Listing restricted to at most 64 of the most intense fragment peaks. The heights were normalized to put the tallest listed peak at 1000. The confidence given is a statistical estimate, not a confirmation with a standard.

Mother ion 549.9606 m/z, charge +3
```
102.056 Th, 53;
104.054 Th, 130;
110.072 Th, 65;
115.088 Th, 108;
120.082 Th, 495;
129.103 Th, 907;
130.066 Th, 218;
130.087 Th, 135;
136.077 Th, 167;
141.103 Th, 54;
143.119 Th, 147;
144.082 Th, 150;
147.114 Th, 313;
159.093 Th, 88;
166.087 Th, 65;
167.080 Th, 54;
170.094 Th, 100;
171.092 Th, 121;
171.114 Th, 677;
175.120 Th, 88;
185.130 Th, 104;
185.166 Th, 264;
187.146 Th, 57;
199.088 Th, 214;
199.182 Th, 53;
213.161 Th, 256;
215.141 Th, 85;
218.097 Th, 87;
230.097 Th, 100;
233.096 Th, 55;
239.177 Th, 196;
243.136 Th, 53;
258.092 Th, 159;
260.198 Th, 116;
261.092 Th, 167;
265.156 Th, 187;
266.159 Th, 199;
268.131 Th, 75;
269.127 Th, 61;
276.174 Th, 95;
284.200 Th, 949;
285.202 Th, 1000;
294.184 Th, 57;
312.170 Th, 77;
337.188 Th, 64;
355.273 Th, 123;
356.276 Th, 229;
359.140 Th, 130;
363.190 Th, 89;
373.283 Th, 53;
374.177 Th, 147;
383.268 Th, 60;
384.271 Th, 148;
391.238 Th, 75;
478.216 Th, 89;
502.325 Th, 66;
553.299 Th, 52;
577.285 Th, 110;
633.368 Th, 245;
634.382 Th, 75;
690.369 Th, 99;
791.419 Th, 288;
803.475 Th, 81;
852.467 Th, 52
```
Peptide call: FKPC(cam)TPNGIMELIK
Assignment confidence: 0.95
Other possibilities: n/a
PTMs: carbamidomethylation on C4
Share of listed intensity explained: 26%
Organism: Candida albicans
Specificity: one end was not made by the enzyme
Order not shown by the fragments: F1-K2, P3-N7, G8-I9
Labelled peaks: immonium E = 102.056 | immonium M = 104.054 | immonium F = 120.082 | y1-18 = 129.103 | y1-17 = 130.087 | y1 = 147.114 | y3^2+ = 187.146 | y2 = 260.198 | b2 = 276.174 | y3-18 = 355.273 | y3 = 373.283 | y4 = 502.325 | y5 = 633.368 | y7 = 803.475

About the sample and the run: Sample from Candida albicans. Sample details: material: isolated mitochondria; extract: FASP trypsin digest. Protease used: trypsin. MS/MS on LTQ Orbitrap Elite, fragmentation by HCD.